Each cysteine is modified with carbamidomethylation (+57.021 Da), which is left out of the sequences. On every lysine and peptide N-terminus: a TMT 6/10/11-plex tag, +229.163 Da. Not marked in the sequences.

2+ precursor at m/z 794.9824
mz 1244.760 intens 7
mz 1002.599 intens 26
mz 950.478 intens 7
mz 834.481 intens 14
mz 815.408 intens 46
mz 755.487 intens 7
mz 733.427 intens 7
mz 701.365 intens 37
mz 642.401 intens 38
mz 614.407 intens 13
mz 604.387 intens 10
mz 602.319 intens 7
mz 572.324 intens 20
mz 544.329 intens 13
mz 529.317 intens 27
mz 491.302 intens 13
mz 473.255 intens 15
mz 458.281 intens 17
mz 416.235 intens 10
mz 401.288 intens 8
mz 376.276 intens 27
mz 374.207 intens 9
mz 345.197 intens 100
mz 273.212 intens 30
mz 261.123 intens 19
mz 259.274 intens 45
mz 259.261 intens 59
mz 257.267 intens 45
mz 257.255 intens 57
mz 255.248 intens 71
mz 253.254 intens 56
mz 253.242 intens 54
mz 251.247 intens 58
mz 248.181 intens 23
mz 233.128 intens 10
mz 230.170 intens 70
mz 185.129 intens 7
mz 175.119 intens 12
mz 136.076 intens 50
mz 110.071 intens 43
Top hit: N[+0.9840]IALITEIDK
How sure: 99%
Elemental formula: C66[13C]8H127N13[15N]2O22
Precursor mass error: +0.8 ppm
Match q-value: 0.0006
Neutral mass: 1587.950 Da
Residues the ladder does not order: none
Peak labels:
376.276 y1 +K
491.302 y2 +D
604.387 y3 +I
733.427 y4 +E
834.481 y5 +T
1244.760 y9
345.197 b1 +N[+0.9840]
458.281 b2 +I
529.317 b3 +A
642.401 b4 +L
755.487 b5 +I
614.407 a4
230.170 whole tag

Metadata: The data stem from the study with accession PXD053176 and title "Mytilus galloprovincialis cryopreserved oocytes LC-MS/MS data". The sample analysed here came from Mytilus galloprovincialis. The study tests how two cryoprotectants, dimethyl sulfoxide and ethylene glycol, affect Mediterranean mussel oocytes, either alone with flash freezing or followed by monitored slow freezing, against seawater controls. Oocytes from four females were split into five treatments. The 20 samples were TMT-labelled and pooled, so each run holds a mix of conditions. Recorded for this sample: material: oocytes; multiplexed conditions: seawater control, DMSO 1.5 M, ethylene glycol 1.5 M, each cryoprotectant with flash freezing or monitored slow freezing; fraction: 4. Peptides were produced with trypsin as the protease. The instrument used was LTQ Orbitrap Elite.